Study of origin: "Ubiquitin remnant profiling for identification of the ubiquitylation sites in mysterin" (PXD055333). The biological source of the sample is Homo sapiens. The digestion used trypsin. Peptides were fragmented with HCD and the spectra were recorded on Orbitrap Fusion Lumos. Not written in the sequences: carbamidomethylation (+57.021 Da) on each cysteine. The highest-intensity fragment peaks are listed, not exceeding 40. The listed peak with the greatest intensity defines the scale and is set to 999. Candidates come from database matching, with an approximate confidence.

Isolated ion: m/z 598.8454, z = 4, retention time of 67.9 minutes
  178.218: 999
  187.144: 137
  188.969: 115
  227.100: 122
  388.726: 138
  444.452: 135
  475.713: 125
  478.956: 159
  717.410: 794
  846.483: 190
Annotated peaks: {"187.144": "y3(2+)", "717.410": "y11(2+)", "846.483": "b8"}
Interpretation: GISTKPVYIPEVELNHK(gg)LIK
Match confidence: about even, 55%
Competing matches: GISTKPVYIPEVELNHKLIK(gg) (less likely, 5%)
The doubt is over which residue is modified.